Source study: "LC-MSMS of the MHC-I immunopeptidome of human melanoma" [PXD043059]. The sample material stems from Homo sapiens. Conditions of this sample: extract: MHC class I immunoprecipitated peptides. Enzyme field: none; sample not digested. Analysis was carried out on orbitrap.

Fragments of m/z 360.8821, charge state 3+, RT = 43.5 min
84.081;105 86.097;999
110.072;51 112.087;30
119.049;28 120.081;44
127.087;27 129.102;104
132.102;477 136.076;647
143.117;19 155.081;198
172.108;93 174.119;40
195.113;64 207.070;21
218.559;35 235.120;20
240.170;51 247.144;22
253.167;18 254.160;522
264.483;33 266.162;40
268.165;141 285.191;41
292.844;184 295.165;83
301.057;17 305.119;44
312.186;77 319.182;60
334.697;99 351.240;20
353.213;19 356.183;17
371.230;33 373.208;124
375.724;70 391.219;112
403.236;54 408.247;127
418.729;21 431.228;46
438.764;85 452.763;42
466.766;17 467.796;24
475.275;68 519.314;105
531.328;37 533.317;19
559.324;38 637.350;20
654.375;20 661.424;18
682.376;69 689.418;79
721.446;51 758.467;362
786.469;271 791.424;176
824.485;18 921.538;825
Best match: RPHKPGLYL
How sure: 99%
Close rivals: nothing close
Explained intensity: 56%
Backbone bonds with an ion: 6 of 8
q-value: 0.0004
Protein match: Glycoprotein endo-alpha-1,2-mannosidase (MANEA, Q5SRI9)
Species: Homo sapiens
Observed mass: 1079.624 Da
Explained peaks:
| m/z | ion |
|---|---|
| 84.081 | imm. K-NH3 |
| 86.097 | imm. L/I |
| 110.072 | imm. H |
| 112.087 | imm. R-NH3 |
| 127.087 | int. PG-CO |
| 132.102 | y1 |
| 136.076 | imm. Y |
| 155.081 | int. PG |
| 235.120 | int. PH |
| 254.160 | b2 |
| 266.162 | int. HK |
| 268.165 | int. PGL |
| 295.165 | y2 |
| 373.208 | b3-H2O |
| 391.219 | b3 |
| 408.247 | y3 |
| 431.228 | int. PGLY |
| 475.275 | b8(2+) |
| 519.314 | b4 |
| 786.469 | b7 |